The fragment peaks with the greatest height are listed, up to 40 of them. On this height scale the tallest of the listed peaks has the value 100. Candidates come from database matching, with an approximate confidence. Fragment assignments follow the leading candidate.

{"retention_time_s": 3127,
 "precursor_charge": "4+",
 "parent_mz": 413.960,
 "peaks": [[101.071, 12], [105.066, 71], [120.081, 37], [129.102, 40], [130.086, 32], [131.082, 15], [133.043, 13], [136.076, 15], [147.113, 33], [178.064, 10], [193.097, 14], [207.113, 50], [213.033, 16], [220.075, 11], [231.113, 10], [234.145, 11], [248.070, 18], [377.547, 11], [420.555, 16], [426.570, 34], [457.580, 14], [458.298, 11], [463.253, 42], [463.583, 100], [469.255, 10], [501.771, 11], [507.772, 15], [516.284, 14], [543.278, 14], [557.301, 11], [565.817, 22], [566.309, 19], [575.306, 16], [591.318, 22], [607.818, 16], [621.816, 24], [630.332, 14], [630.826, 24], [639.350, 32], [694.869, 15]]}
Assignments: 129.102 y1-H2O | 120.081 Imm-F | 426.570 y11 3+ | 147.113 y1 | 130.086 y1-NH3 | 639.350 y11 2+ | 565.817 y10 2+ | 248.070 b2 | 694.869 y12-NH3 2+ | 507.772 y9-NH3 2+ | 516.284 y9 2+ | 133.043 Imm-C(cam) | 101.071 Imm-Q | 557.301 y10-NH3 2+ | 377.547 y10 3+ | 220.075 a2 | 469.255 y12 3+
Putative IDs:
#1 SC(+57.02)QFVAVRRDTGEK (confidence 90%)
Modifications: carbamidomethylation on C2
Elemental formula: C68H113N23O23S
Intensity explained: 39%
Stretches of unproven order: S1-C2, A6-E13

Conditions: Species of origin: Homo sapiens. Experimental condition: method: Q Exactive, LC-MS/MS. Peptides were produced with trypsin as the protease. The data were collected using HCD fragmentation.